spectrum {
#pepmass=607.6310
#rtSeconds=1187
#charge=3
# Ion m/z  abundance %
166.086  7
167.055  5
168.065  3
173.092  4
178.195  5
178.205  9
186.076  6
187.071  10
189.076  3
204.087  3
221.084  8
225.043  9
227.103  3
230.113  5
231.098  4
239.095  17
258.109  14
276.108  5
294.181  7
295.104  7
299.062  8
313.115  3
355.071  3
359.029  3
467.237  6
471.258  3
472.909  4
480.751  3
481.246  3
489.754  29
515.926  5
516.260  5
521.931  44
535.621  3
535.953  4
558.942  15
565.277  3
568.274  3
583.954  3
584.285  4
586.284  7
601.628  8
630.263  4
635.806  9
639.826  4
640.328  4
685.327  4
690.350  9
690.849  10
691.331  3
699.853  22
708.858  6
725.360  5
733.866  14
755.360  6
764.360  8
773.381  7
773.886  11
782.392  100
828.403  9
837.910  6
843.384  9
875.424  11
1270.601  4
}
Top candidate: AGEPSTGKDERNLGDKF (confidence 0.99)
Monoisotopic mass: 1819.8701 Da | Precursor mass error: +0.6 ppm | Backbone bonds with an ion: 8 of 16 | Protein's organism: Physcomitrium patens
Fragment annotation: y1+ +F 166.086, y2+ +K 294.181, y8++ 489.754, y11++ +GKD 639.826, y12++ +T 690.350, y13++ +S 733.866, y14++ +P 782.392, y14+++ 521.931, y16++ +GE 875.424, y16+++ 583.954, b3+ +AGE 258.109, b9+ 843.384, b15++ 764.360, b16++ +K 828.403, y8-H2O++ 480.751, y14-H2O++ 773.381, y14-NH3++ 773.886, y15-H2O++ 837.910, a3+ 230.113, parent-H2O+++ 601.628, GE internal 187.071, EP internal 227.103, PSTGK internal 471.258, PSTGKD internal 586.284, y16+++ isotope 584.285, y11++ isotope 640.328, y12++ isotope 690.849

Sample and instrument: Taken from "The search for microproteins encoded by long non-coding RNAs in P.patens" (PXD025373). The sample material stems from Physcomitrium patens. Recorded for this sample: material: gametophore; extract: endogenous peptides. Peptides analyzed as is, no protease digest. The mass spectrometer used was Q Exactive HF, with HCD as the fragmentation method.